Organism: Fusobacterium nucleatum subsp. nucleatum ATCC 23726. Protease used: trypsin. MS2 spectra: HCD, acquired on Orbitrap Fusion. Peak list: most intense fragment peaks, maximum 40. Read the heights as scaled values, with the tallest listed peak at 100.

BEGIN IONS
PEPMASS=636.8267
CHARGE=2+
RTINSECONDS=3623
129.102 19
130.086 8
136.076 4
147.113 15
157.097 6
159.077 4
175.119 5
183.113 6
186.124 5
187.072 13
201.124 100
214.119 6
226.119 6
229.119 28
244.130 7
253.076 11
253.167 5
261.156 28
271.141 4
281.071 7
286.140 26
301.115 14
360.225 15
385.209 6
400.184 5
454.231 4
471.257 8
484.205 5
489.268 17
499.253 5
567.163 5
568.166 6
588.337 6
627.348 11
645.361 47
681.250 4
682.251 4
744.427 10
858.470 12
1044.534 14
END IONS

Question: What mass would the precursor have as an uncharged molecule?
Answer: 1271.639 Da = 2 × (m/z − 1.00728).

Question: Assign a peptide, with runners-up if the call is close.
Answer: DLGENVGVEVNK
Probability: 0.99

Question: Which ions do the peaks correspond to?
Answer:
- 129.102: y1-H2O
- 130.086: y1-NH3
- 147.113: y1
- 157.097: int. VG
- 159.077: int. GE-CO
- 186.124: int. NV-CO
- 187.072: int. GE
- 201.124: a2
- 214.119: int. NV
- 229.119: b2
- 244.130: y2-NH3
- 261.156: y2
- 271.141: int. NVG
- 286.140: b3
- 301.115: int. GEN
- 360.225: y3
- 385.209: int. VGVE
- 400.184: int. GENV
- 471.257: y4-H2O
- 489.268: y4
- 588.337: y5
- 627.348: y6-H2O
- 645.361: y6
- 744.427: y7
- 858.470: y8
- 1044.534: y10

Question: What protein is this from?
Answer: Alkaline shock response membrane anchor protein AmaP (HMPREF0397_1888, D5RFA3), residues 156 to 167.

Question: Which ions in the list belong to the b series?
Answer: b2 and b3.